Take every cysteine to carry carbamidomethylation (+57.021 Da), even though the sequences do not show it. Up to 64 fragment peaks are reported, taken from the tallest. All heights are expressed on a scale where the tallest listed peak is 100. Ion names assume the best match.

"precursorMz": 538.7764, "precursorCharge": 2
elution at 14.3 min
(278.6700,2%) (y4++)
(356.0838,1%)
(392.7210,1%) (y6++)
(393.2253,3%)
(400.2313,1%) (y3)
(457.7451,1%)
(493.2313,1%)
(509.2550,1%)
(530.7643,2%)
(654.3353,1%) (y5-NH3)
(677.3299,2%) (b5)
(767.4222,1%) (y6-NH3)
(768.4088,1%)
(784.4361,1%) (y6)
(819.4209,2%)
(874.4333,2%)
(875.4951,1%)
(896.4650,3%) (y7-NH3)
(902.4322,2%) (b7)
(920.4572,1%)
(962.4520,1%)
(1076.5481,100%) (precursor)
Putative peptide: YELDRPQR (0.90)
Formula: C46H73N15O15
Calculated monoisotopic mass: 1075.5411 Da
Error: -2.6 ppm
Cleavages seen: 4 of 7
Protein match: Cupin domain transcriptional regulator (CCNA_02073, A0A0H3C8W9)
Observed mass: 1075.538 Da

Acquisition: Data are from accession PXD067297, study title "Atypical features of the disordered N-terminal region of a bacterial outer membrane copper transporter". Sample species: Caulobacter vibrioides NA1000. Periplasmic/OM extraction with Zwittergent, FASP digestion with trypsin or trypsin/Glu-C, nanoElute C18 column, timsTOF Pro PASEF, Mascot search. Sample details: strain: NA1000; medium: PYE. For digestion, trypsin was used. Run on timsTOF Pro.